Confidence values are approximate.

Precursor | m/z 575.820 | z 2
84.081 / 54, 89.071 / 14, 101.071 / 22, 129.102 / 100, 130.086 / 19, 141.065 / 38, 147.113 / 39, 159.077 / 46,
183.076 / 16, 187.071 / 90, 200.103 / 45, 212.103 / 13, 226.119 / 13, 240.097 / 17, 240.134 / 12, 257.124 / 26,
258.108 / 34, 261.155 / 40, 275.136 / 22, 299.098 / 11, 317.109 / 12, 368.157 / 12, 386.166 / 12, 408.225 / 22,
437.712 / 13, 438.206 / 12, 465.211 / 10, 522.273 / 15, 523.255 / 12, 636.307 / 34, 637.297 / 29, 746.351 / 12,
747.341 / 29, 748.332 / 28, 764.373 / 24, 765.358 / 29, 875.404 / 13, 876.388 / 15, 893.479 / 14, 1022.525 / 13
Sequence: KEASTVLSSTK
Chance of being right: 0.90
Competing matches: none close
Monoisotopic mass: 1149.6241 Da | Matched intensity: 24% | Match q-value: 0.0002
Fragment annotation: 147.113: y1 | 893.479: y9 | 1022.525: y10 | 129.102: y1-H2O | 130.086: y1-NH3 | 240.134: b2-H2O | 84.081: immonium K-NH3

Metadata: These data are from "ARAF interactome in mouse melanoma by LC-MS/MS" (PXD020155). The sample originates from Mus musculus. Sample conditions: strain: NRAS-mutated mouse melanoma cells; material: cultured melanoma cells; medium: HAM F-12 with 10% fetal bovine serum; extract: anti-ARAF immunoprecipitation, on-bead tryptic digest. Digestion was done with trypsin. Setup: Q Exactive HF-X, HCD.